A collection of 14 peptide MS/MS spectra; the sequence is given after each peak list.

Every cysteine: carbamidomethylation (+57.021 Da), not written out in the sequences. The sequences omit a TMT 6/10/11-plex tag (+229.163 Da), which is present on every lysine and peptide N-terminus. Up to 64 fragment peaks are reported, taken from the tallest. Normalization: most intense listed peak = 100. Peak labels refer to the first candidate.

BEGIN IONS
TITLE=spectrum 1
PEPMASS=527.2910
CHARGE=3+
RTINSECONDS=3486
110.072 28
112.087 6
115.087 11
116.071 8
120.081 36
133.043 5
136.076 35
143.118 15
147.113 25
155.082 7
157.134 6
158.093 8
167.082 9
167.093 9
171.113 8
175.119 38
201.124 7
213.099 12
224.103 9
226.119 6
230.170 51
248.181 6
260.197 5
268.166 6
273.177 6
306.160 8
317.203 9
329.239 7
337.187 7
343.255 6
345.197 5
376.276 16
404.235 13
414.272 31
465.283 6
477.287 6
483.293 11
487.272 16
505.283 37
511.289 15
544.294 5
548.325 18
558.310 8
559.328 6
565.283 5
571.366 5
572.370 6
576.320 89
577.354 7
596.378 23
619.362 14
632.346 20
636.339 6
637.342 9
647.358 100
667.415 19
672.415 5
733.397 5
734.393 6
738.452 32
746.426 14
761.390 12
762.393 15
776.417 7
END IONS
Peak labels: y1 376.276, y3 577.354, b1 317.203, b2 404.235, b4 632.346, b5 761.390, a5 733.397, intact tag 230.170
Proposed peptide: SSIDEIESNK - 0.90

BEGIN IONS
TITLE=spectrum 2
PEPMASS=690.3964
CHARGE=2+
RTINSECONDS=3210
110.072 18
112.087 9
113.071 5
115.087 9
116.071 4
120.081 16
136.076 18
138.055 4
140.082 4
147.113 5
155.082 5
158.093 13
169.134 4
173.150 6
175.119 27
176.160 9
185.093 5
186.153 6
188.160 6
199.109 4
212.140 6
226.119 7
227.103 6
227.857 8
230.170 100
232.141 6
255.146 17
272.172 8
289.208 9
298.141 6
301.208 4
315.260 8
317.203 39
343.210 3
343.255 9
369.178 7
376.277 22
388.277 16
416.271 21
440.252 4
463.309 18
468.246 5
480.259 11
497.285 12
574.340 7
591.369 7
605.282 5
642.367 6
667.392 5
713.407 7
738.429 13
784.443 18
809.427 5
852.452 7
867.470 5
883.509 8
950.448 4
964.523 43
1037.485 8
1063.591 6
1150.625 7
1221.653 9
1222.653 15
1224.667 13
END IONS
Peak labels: y1 175.119, y2 272.172, y3 343.210, y5 497.285, y7 667.392, y8 738.429, y9 867.470, y10 964.523, y11 1063.591, b1 317.203, b2 416.271, b4 642.367, b5 713.407, b6 784.443, b7 883.509, y1-NH3 158.093, y2-NH3 255.146, y5-NH3 480.259, a1 289.208, a2 388.277, int PGA 226.119, int PEA 298.141, int PEAA 369.178, int PEAAV 468.246, imm. R-NH3 112.087, intact tag 230.170
Proposed peptide: SVPEAAVPGAPR - 0.99

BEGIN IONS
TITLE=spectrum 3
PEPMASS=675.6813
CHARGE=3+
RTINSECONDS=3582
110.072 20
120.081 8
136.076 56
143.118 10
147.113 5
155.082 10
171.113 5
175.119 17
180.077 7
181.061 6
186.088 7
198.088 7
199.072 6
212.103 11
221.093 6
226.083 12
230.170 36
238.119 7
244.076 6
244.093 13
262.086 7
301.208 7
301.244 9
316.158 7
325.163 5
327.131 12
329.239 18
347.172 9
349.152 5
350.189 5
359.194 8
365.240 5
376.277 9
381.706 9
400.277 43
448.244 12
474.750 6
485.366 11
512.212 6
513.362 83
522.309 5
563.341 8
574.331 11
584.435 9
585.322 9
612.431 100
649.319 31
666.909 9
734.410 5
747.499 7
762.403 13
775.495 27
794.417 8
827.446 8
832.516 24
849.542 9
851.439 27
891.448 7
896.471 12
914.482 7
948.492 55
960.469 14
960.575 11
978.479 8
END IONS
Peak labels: y1 175.119, y5 574.331, y7 794.417, y8 851.439, y9 948.492, y9^2 474.750, b1 301.208, b2 448.244, b4 649.319, b5 762.403, b6 891.448, b7 978.479, b4-CH4SO 585.322, b6-CH4SO 827.446, b7-CH4SO 914.482, b7-H2O 960.469, a5 734.410, int PGG 212.103, imm. Y 136.076, intact tag 230.170
Proposed peptide: AM(+15.99)SNLESVPGGYSALQR - 0.99

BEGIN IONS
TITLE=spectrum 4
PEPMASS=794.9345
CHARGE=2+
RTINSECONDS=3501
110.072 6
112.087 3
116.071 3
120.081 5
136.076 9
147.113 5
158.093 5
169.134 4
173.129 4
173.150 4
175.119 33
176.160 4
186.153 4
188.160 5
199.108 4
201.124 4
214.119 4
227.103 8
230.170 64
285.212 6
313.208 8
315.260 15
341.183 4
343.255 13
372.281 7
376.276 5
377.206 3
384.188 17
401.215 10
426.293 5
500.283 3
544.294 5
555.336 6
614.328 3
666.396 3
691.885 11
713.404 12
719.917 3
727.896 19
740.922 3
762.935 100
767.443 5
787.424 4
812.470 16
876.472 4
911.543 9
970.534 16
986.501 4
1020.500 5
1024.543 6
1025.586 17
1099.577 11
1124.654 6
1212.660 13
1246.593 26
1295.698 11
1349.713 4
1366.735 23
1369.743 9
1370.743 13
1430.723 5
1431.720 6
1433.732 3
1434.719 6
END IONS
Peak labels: y1 175.119, y3 401.215, y4 500.283, y5 614.328, y7 812.470, y9 970.534, y10 1099.577, y11 1212.660, b1 377.206, b6 876.472, y1-NH3 158.093, y3-NH3 384.188, b2-CH4SO 426.293, b3-CH4SO 555.336, b5-CH4SO 713.404, b7-CH4SO 911.543, b8-CH4SO 1025.586, b9-CH4SO 1124.654, precursor-CH4SO^2 762.935, imm. R-NH3 112.087, intact tag 230.170
Proposed peptide: M(+15.99)LEGTVVNVPER - 0.99

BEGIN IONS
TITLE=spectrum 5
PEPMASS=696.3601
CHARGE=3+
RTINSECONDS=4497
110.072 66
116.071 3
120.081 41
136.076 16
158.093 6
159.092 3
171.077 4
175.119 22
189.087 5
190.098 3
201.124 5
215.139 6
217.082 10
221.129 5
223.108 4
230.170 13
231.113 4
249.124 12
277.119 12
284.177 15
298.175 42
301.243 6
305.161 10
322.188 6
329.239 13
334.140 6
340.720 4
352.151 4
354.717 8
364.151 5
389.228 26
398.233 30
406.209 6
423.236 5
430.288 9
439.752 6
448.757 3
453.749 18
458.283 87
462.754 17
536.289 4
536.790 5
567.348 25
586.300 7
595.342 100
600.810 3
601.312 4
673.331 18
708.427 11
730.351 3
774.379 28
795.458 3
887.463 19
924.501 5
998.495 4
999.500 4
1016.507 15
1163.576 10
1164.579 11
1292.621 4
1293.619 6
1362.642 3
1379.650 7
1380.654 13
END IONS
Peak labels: y1 175.119, y2 322.188, y3 423.236, y4 586.300, y5 673.331, y6 774.379, y7 887.463, y8 1016.507, y9 1163.576, y10 1292.621, y11 1379.650, b1 329.239, b2 458.283, b3 595.342, b3^2 298.175, b4 708.427, b4^2 354.717, b5 795.458, b5^2 398.233, b6 924.501, b6^2 462.754, b7^2 536.289, b8^2 600.810, y1-NH3 158.093, y2-NH3 305.161, y3-NH3 406.209, y8-H2O 998.495, b5-H2O^2 389.228, b6-H2O^2 453.749, a1 301.243, a2 430.288, a3 567.348, int TS-H2O 171.077, int TS 189.087, int IS 201.124, int LT 215.139, int SE 217.082, int TF-CO 221.129, int TF-H2O 231.113, int TF 249.124, int EF 277.119, int TSY-H2O 334.140, int TSY 352.151, int SEF 364.151, imm. H 110.072, imm. F 120.081, imm. Y 136.076, intact tag 230.170, b7^2 iso1 536.790, b8^2 iso1 601.312, y8-H2O iso1 999.500, y9 iso1 1164.579
Proposed peptide: VEHISEFELTSYTFR - 0.99

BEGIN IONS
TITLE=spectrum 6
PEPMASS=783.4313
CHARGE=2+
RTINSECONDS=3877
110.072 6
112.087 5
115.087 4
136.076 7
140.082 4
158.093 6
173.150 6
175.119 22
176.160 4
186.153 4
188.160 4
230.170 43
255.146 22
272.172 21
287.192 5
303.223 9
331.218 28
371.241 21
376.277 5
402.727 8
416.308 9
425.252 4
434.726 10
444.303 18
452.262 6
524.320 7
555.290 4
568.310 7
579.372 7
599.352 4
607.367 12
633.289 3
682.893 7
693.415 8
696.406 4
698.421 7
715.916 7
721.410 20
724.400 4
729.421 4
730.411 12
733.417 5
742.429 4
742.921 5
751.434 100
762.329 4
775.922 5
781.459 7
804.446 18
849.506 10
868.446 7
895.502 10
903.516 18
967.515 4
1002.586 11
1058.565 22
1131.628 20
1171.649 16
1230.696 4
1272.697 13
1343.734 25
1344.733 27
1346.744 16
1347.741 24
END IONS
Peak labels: y1 175.119, y2 272.172, y3 371.241, y5 599.352, y6 698.421, b1 331.218, b2 444.303, b3 607.367, b4 721.410, b5 868.446, b6 967.515, y1-NH3 158.093, y2-NH3 255.146, y7-CH4SO 781.459, y8-CH4SO 895.502, y9-CH4SO 1058.565, y10-CH4SO 1171.649, b5-CH4SO 804.446, b6-CH4SO 903.516, b7-CH4SO 1002.586, b8-CH4SO 1131.628, b9-CH4SO 1230.696, a1 303.223, a2 416.308, a3 579.372, a4 693.415, precursor-CH4SO^2 751.434, imm. R-NH3 112.087, imm. Y 136.076, intact tag 230.170
Proposed peptide: TIYNM(+15.99)VVEVPR - 0.99

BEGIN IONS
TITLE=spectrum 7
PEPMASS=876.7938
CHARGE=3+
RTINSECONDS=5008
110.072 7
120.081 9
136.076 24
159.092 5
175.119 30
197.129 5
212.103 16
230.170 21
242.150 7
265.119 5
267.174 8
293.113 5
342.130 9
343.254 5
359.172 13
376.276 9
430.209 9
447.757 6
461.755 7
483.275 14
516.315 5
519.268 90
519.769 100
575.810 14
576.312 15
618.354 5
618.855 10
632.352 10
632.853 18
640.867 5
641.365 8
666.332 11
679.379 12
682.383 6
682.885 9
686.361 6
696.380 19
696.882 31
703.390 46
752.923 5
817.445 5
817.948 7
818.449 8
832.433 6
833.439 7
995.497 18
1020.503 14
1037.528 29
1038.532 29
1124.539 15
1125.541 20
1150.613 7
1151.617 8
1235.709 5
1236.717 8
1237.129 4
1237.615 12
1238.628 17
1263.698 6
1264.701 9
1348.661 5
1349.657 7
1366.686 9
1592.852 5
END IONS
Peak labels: y1 175.119, y6 703.390, y7 832.433, y8 995.497, y9 1124.539, y10 1237.615, b2^2 267.174, b5^2 461.755, b6 1037.528, b6^2 519.268, b7 1150.613, b7^2 575.810, b8 1263.698, b8^2 632.352, b9^2 696.380, b10^2 752.923, b11^2 817.445, y6-NH3 686.361, y11-NH3 1348.661, b2-NH3 516.315, b3-NH3 679.379, b6-NH3 1020.503, a8 1235.709, int PN 212.103, int LQ 242.150, int EY-CO 265.119, int EY 293.113, int PED 342.130, int PNF 359.172, int PNFA 430.209, imm. F 120.081, imm. Y 136.076, intact tag 230.170, b6^2 iso1 519.769, b7^2 iso1 576.312, b9^2 iso1 696.882, b11^2 iso1 817.948, b11^2 iso2 818.449, b6 iso1 1038.532, y9 iso1 1125.541, b7 iso1 1151.617, a8 iso1 1236.717, y10 iso1 1238.628, y11-NH3 iso1 1349.657
Proposed peptide: FRYPEDILQLEYEPNFAVR - 0.99

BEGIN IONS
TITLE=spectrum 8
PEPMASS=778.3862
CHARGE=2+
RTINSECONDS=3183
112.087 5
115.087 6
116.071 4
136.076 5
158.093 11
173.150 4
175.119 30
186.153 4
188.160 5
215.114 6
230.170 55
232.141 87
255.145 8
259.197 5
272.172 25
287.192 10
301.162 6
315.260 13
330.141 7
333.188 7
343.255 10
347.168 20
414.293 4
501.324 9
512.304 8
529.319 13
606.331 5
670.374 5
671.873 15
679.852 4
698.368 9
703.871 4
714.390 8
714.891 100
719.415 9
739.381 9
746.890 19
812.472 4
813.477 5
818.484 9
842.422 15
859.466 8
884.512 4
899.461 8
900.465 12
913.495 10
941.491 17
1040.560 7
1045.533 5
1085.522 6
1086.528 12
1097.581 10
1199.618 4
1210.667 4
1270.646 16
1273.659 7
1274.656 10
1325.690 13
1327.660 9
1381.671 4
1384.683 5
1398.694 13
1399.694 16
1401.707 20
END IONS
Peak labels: y1 175.119, y3 333.188, b1 343.255, b2 414.293, b3 529.319, y1-NH3 158.093, b6-CH4SO 812.472, a1 315.260, a3 501.324, imm. R-NH3 112.087, intact tag 230.170
Proposed peptide: IADM(+15.99)SLAM(+15.99)ESAR - 0.90

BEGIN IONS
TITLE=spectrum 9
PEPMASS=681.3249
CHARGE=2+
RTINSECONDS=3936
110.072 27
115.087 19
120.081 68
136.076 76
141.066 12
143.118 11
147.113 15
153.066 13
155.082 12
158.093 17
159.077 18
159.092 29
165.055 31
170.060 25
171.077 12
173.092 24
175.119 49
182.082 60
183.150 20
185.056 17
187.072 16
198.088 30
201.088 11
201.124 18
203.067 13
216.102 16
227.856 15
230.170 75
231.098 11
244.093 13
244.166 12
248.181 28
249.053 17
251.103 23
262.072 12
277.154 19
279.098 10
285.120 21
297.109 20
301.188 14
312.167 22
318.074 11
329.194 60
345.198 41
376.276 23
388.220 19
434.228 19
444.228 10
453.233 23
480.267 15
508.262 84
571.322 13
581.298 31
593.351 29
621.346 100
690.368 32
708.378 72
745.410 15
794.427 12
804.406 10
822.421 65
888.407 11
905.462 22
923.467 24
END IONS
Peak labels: y1 182.082, y2 297.109, b1 345.198, b2 508.262, b3 621.346, b4 708.378, b5 822.421, b6 923.467, y2-H2O 279.098, b4-H2O 690.368, b5-H2O 804.406, b6-H2O 905.462, a2 480.267, a3 593.351, a5 794.427, imm. Y 136.076, intact tag 230.170
Proposed peptide: DYLSNTAADY - 0.99

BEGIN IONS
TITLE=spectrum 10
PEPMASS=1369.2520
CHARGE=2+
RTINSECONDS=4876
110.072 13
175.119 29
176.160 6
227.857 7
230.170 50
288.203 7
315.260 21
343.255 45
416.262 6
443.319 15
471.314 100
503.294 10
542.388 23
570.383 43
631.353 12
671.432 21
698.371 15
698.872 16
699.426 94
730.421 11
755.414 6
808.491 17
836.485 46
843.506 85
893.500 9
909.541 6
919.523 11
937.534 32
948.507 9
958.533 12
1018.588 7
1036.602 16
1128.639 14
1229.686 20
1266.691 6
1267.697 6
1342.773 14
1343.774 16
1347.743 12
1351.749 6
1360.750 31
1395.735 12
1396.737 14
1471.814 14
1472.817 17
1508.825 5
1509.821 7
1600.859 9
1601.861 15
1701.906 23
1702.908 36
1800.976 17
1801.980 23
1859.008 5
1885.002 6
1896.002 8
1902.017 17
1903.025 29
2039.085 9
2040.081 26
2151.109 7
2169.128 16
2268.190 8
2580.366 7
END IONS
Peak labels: y1 175.119, y2 288.203, y3 416.262, y4 503.294, y5 631.353, y6 730.421, y7 843.506, y8 958.533, y10 1128.639, y11 1229.686, y12 1342.773, y13 1471.814, y14 1600.859, y15 1701.906, y16 1800.976, y17 1902.017, y18 2039.085, b1 343.255, b2 471.314, b3 570.383, b4 699.426, b5 836.485, b6 937.534, b7 1036.602, b9 1266.691, b10 1395.735, b11 1508.825, y17-NH3 1885.002, y19-NH3 2151.109, b6-H2O 919.523, b7-H2O 1018.588, a1 315.260, a2 443.319, a3 542.388, a4 671.432, a5 808.491, a6 909.541, precursor-NH3^2 1360.750, imm. H 110.072, intact tag 230.170, b9 iso1 1267.697, y12 iso1 1343.774, b10 iso1 1396.737, y13 iso1 1472.817, b11 iso1 1509.821, y14 iso1 1601.861, y15 iso1 1702.908, y16 iso1 1801.980, y17 iso1 1903.025
Proposed peptide: LQVEHTVTEEITGIDLVQSQIR - 0.99

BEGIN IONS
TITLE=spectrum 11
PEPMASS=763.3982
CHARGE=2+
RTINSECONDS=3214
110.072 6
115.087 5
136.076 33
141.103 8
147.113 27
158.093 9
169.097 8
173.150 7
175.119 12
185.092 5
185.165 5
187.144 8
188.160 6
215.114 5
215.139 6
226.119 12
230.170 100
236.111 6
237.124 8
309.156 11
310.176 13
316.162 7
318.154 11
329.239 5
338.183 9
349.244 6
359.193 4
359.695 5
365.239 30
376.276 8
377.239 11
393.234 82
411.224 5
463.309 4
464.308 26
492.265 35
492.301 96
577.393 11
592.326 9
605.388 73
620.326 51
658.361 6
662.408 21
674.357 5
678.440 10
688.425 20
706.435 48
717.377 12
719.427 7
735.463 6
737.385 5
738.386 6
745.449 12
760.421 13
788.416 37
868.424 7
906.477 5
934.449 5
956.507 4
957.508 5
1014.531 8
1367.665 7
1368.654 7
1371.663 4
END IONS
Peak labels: y1 376.276, y2 463.309, y6 906.477, b1 377.239, b3 620.326, b6 934.449, a1 349.244, a3 592.326, intact tag 230.170
Proposed peptide: FNEAQDESK - 0.90

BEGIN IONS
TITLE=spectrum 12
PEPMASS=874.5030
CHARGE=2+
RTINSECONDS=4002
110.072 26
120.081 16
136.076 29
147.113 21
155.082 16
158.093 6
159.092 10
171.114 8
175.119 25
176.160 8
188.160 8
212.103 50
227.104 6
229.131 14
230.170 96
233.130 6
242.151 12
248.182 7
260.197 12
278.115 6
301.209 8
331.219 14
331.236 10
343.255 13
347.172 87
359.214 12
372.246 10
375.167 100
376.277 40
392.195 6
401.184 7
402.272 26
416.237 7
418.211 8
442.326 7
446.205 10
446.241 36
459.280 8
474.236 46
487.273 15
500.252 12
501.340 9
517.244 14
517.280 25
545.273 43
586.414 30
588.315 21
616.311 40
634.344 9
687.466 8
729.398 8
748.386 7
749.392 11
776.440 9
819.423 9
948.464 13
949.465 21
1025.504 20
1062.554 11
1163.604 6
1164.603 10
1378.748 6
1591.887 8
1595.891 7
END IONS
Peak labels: y1 376.277, y3 586.414, y4 687.466, b1 359.214, b2 416.237, b3 487.273, b4 634.344, b5 748.386, b6 819.423, b7 948.464, a1 331.219, a3 459.280, imm. F 120.081, intact tag 230.170
Proposed peptide: EGAFNAEITPIK - 0.99

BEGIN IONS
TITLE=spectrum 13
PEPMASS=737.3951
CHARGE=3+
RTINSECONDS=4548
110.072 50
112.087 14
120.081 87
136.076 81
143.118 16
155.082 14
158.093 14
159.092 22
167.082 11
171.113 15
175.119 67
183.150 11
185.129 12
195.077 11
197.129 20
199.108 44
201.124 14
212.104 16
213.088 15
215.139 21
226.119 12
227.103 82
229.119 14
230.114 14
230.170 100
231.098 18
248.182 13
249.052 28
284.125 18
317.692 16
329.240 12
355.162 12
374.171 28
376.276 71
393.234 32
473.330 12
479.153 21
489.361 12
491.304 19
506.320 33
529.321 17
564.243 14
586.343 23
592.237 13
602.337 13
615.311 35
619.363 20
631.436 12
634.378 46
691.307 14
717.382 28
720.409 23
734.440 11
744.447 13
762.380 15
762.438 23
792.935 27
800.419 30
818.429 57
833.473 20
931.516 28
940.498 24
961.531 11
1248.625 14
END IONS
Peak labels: y1 376.276, y2 491.304, y3 619.363, y4 720.409, y6 940.498, b1 329.240, b3 529.321, b4 586.343, b5 717.382, b6 818.429, b7 931.516, y3-NH3 602.337, b6-H2O 800.419, imm. Y 136.076, intact tag 230.170
Proposed peptide: VAEGMTLPELGYTQDK - 0.99

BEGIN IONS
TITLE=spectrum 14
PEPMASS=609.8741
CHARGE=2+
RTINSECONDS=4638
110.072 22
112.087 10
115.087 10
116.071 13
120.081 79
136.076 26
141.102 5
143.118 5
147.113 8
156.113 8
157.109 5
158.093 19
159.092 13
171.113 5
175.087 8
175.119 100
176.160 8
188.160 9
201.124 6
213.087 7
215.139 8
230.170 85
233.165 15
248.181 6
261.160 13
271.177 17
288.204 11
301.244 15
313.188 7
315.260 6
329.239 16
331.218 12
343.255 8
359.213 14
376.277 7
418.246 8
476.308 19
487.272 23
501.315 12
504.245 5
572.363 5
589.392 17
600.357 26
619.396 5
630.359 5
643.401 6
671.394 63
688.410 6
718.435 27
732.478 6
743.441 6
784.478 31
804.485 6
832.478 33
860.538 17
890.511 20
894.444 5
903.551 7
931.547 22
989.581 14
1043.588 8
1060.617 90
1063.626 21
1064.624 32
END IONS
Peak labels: y1 175.119, y2 288.204, y5 619.396, y6 732.478, y7 860.538, b1 359.213, b2 487.272, b3 600.357, b4 671.394, b5 784.478, b6 931.547, y1-H2O 157.109, y1-NH3 158.093, y2-NH3 271.177, y3-NH3 418.246, a1 331.218, a3 572.363, a4 643.401, a6 903.551, int QLA 313.188, imm. R-NH3 112.087, imm. F 120.081, intact tag 230.170
Proposed peptide: EQLAIFLR - 0.95

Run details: Taxonomy: Drosophila melanogaster. Protease used: trypsin. Dissociation method: HCD.